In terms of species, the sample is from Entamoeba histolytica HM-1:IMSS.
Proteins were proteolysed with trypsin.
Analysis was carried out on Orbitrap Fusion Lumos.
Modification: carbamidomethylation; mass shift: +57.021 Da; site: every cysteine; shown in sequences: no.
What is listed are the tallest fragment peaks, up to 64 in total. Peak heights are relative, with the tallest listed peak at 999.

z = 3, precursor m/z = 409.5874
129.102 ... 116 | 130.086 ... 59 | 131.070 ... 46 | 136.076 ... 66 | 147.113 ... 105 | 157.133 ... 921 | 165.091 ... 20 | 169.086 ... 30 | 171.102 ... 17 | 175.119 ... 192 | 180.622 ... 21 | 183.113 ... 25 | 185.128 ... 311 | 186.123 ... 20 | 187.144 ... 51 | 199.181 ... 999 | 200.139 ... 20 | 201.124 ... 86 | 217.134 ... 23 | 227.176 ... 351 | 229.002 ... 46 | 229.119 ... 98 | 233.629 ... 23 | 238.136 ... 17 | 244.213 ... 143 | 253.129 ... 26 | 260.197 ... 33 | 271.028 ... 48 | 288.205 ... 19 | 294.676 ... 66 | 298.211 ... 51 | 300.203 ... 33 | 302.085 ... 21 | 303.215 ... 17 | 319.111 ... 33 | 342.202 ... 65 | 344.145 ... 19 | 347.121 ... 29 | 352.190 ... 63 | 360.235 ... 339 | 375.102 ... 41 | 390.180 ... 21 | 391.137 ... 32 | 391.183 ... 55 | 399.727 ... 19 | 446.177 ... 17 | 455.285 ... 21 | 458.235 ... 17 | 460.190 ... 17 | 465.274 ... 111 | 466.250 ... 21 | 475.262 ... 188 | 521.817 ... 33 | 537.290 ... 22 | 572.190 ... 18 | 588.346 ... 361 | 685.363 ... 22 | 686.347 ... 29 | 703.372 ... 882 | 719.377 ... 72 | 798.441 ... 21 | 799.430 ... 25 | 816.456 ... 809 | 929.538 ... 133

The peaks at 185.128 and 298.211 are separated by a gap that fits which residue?
Difference 113.083, in line with leucine or isoleucine (L/I) (residue mass 113.084).

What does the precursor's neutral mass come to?
M = (m/z − 1.00728) × 3 = 1225.740 Da.

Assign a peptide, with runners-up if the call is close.
ALIIIDLDGKR
Conf.: 0.99
Alternatives: none in contention

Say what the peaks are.
mz,ion
157.133,a2
175.119,y1
180.622,y3++
185.128,b2
186.123,internal GK
199.181,internal LI-CO
201.124,internal ID-CO
227.176,internal LI
229.119,internal ID
238.136,y4++
294.676,y5++
298.211,b3
303.215,y2
342.202,internal IID
344.145,internal DLD
352.190,y6++
360.235,y3
399.727,y7-H2O++
455.285,internal IIID
458.235,y4-NH3
465.274,y8++
475.262,y4
521.817,y9++
588.346,y5
685.363,y6-H2O
686.347,y6-NH3
703.372,y6
798.441,y7-H2O
799.430,y7-NH3
816.456,y7
929.538,y8

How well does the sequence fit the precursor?
Against the calculated m/z of 409.5871, the error is +0.8 ppm.